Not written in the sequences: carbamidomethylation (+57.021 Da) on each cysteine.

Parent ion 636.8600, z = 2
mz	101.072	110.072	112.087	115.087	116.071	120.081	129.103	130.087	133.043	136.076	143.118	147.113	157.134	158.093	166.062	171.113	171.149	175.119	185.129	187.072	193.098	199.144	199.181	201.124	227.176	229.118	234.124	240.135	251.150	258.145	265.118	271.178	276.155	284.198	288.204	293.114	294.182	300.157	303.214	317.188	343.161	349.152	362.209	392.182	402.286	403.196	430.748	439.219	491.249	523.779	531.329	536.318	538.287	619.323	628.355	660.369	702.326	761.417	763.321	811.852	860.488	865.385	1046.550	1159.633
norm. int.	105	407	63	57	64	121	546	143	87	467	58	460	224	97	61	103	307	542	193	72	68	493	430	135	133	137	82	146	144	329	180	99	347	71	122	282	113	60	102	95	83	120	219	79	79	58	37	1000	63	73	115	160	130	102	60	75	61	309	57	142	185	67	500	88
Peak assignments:
  175.119 y1
  1046.550 y9
  199.181 a2
  761.417 y6
  860.488 y7
  227.176 b2
  531.329 y4
  158.093 y1-NH3
  1159.633 y10
  402.286 y3
  660.369 y5
  523.779 y9++
  284.198 b3
  112.087 imm(R-NH3)
  300.157 internal LGE
  628.355 prec-NH3++
  430.748 y7++
Candidates:
- ILGEVTEEKVR [99%]
Modified residues: none | Precursor mass error: -2.4 ppm | Species: Neurospora crassa | Observed mass: 1271.705 Da

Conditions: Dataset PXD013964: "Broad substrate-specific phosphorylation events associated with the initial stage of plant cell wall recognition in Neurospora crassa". Sample source (organism): Neurospora crassa. Sample conditions: strain: FGSC 2489; genotype: wild type; medium: Vogel's salts, pre-grown on 2% sucrose; treatment: D-galacturonic acid + L-rhamnose; dose: 1 mM each; time: 2 minute. Digestion was done with trypsin. These spectra were measured on Q Exactive.